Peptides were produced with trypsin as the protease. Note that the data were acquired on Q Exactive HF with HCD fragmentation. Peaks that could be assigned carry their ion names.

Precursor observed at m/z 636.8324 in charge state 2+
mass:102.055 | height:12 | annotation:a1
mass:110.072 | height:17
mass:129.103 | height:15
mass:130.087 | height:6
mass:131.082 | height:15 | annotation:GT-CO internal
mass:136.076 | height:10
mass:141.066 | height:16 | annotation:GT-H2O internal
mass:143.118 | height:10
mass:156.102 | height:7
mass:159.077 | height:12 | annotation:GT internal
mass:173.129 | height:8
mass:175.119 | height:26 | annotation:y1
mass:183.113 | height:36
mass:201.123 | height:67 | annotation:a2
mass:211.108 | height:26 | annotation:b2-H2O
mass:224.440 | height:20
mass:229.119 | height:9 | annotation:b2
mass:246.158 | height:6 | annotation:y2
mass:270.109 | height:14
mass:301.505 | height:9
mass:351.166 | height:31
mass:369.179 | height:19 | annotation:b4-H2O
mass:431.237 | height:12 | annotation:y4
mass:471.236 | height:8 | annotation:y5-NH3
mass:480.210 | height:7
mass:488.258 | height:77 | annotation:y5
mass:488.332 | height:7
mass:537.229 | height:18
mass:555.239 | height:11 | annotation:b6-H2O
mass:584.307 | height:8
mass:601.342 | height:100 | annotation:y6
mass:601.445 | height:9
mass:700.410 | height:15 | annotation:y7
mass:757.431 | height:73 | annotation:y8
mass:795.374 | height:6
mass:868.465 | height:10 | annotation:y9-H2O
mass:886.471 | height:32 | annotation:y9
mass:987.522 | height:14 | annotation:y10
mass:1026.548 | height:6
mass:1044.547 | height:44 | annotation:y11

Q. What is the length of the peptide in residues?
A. The peptide has 13 residues.

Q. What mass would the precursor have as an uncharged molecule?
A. 1271.650 Da = 2 × (m/z − 1.00728).

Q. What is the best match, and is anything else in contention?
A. EVGTEGVLGGQAR [0.99]

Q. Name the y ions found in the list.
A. y1, y2, y4, y5, y6, y7, y8, y9, y10 and y11.

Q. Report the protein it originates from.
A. histidine kinase (OGH68_27195, A0ABY6IFS0), residues 836 to 848.